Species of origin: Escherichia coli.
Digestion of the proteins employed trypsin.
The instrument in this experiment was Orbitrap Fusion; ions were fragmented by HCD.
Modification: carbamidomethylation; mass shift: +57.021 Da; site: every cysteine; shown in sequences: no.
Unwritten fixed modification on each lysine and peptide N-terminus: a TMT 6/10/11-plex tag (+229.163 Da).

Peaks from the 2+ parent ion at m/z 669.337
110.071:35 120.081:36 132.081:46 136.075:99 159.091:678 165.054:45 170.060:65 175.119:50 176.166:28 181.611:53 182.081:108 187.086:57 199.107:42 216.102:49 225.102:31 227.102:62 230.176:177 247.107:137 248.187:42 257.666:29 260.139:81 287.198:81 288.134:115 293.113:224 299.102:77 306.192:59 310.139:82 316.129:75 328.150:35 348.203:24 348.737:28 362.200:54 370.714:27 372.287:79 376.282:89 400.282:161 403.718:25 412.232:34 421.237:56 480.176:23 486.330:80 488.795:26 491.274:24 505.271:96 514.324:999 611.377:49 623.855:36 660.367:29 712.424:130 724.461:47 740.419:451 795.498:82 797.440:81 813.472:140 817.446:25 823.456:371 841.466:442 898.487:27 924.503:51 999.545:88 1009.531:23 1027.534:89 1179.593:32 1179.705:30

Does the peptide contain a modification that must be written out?
No, there is none to report.

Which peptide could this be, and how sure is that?
GINPETWEY
Chance of being right: 0.99

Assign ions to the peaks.
* 182.08 = y1
* 287.20 = b1
* 400.28 = b2
* 514.32 = b3
* 611.38 = b4
* 740.42 = b5
* 841.47 = b6
* 1027.53 = b7
* 293.11 = y2-H2O
* 823.46 = b6-H2O
* 1009.53 = b7-H2O
* 372.29 = a2
* 486.33 = a3
* 712.42 = a5
* 813.47 = a6
* 199.11 = int(PE-CO)
* 227.10 = int(PE)
* 260.14 = int(TW-CO)
* 288.13 = int(TW)
* 310.14 = int(PET-H2O)
* 316.13 = int(WE)
* 328.15 = int(PET)
* 136.08 = Imm-Y
* 159.09 = Imm-W

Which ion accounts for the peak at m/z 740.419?
The annotation at m/z 740.419 is b5, which stands for the first 5 residues (GINPE), charge 1+.

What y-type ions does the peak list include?
y1.

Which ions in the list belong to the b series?
b1, b2, b3, b4, b5, b6 and b7.